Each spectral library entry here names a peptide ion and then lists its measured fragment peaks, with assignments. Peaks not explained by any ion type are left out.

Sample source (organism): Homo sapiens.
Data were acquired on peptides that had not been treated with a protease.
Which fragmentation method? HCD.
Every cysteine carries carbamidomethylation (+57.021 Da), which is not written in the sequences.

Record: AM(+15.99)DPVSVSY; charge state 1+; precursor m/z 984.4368
- 266.150, 7 (internal PVS-H2O)
- 284.160, 9 (internal PVS)
- 312.157, 13 (internal DPV)
- 334.107, 25 (b3)
- 383.228, 8 (internal PVSV)
- 399.187, 11 (internal DPVS)
- 459.190, 15 (internal M(+15.99)DPV)
- 470.260, 6 (internal PVSVS)
- 502.232, 16 (a5)
- 512.217, 9 (b5-H2O)
- 530.228, 45 (b5)
- 599.248, 30 (b6-H2O)
- 617.259, 24 (b6)
- 651.334, 33 (y6)
- 652.329, 21 (b7-CH4SO)
- 688.334, 8 (a7)
- 698.318, 29 (b7-H2O)
- 716.328, 100 (b7)
- 766.362, 6 (y7)
- 785.349, 7 (b8-H2O)
- 803.359, 25 (b8)
Confidence: high, 99%

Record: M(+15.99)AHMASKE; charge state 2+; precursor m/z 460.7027
- 130.050, 10 (y1-H2O)
- 148.061, 51 (y1)
- 155.081, 5 (b2-CH4SO)
- 191.085, 14 (a2)
- 198.123, 4 (internal SK-H2O)
- 216.134, 16 (internal SK)
- 219.080, 19 (b2)
- 259.128, 4 (y2-NH3)
- 276.155, 10 (y2)
- 292.140, 5 (b3-CH4SO)
- 338.129, 3 (b3-H2O)
- 340.144, 3 (internal AHM)
- 343.152, 2 (y6-NH3²⁺)
- 351.665, 62 (y6²⁺)
- 356.139, 21 (b3)
- 363.188, 8 (y3)
- 378.170, 12 (b7-H2O²⁺)
- 387.175, 29 (b7²⁺)
- 411.184, 9 (internal AHMA)
- 417.200, 2 (y4-NH3)
- 418.213, 3 (internal MASK)
- 427.176, 3 (internal HMAS)
- 428.703, 100 (precursor-CH4SO²⁺)
- 434.225, 12 (y4)
- 451.697, 35 (precursor-H2O²⁺)
- 452.188, 36 (precursor-NH3²⁺)
- 487.179, 11 (b4)
- 494.218, 5 (b5-CH4SO)
- 558.216, 22 (b5)
- 565.265, 18 (y5)
- 581.250, 6 (b6-CH4SO)
- 617.253, 5 (a6)
- 627.239, 13 (b6-H2O)
- 645.248, 36 (b6)
- 702.324, 31 (y6)
- 773.343, 27 (b7)
Confidence: high, 99%

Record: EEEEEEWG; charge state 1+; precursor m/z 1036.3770
- 244.108, 100 (y2-H2O)
- 259.092, 12 (b2)
- 388.135, 19 (b3)
- 499.166, 6 (b4-H2O)
- 502.194, 7 (y4-H2O)
- 517.178, 15 (b4)
- 628.212, 3 (b5-H2O)
- 631.235, 23 (y5-H2O)
- 646.220, 25 (b5)
- 649.248, 5 (y5)
- 757.252, 17 (b6-H2O)
- 760.280, 23 (y6-H2O)
- 775.264, 65 (b6)
- 778.289, 3 (y6)
- 889.322, 14 (y7-H2O)
- 907.333, 3 (y7)
- 1018.365, 67 (precursor-H2O)
Confidence: fairly high, 90%

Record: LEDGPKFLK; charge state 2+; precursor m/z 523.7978
- 120.081, 20 (immonium F)
- 129.102, 30 (y1-H2O)
- 130.087, 22 (y1-NH3)
- 147.113, 49 (y1)
- 215.139, 72 (a2)
- 243.134, 76 (b2)
- 260.197, 12 (y2)
- 345.221, 11 (y6²⁺)
- 358.160, 40 (b3)
- 402.734, 64 (y7²⁺)
- 458.255, 16 (y8-H2O²⁺)
- 467.255, 42 (y8²⁺)
- 514.792, 42 (precursor-H2O²⁺)
- 515.285, 47 (precursor-NH3²⁺)
- 689.435, 36 (y6)
- 787.399, 24 (b7)
- 804.463, 100 (y7)
- 900.482, 34 (b8)
- 933.504, 21 (y8)
Confidence: high, 99%